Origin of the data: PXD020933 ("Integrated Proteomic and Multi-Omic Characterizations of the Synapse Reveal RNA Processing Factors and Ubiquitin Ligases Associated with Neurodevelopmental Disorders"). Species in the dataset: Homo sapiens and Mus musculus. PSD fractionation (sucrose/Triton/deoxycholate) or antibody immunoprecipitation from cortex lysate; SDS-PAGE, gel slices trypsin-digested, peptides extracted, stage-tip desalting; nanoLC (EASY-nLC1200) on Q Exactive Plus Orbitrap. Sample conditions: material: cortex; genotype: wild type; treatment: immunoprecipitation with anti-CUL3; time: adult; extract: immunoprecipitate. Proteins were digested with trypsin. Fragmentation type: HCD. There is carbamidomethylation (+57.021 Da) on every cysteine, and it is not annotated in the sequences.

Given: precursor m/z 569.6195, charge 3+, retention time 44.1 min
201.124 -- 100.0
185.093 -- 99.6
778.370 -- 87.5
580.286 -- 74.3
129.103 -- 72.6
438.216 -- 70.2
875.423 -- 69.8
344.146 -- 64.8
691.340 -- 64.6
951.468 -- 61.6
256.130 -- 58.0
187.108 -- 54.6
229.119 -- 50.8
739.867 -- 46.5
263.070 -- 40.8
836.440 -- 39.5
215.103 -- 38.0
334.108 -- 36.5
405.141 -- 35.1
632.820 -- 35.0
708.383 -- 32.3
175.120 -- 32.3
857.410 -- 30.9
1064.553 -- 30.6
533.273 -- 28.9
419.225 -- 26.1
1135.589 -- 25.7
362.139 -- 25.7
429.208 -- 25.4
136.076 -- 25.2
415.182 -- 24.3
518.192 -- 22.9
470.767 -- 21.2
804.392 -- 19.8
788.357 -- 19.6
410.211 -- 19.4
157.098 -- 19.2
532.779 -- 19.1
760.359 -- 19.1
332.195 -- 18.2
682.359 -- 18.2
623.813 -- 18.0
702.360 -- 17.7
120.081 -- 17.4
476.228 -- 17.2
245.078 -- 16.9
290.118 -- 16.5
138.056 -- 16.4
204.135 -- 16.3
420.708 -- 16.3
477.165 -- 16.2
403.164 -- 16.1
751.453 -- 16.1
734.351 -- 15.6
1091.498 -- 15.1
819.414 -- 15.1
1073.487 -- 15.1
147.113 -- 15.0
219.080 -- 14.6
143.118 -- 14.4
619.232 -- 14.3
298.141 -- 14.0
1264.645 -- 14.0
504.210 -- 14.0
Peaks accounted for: y1 +R = 175.120; y5 = 580.286; y6 +K = 708.383; y7 +Q = 836.440; y8 +D = 951.468; y9 +L = 1064.553; y9(2+) = 532.779; y10 +A = 1135.589; y11(2+) +E = 632.820; y12(2+) +V = 682.359; y13(2+) +D = 739.867; y14(2+) +E = 804.392; b2 +VE = 229.119; b3 +D = 344.146; y7-NH3 = 819.414; y7-NH3(2+) = 410.211; y11-H2O(2+) = 623.813; a2 = 201.124; int(DVEA) = 415.182; int(DQKG) = 429.208; Y immonium = 136.076
Sequences that fit:
1. VEDVEALDQKGYNAR (confidence 99%)
PTMs: none; Formula: C72H115N21O27; Precursor error: +5.6 ppm; Protein match: Glycogen phosphorylase, brain form (Pygb, Q8CI94); Neutral mass: 1705.837 Da; Order not fixed by the main ion series: G11-A14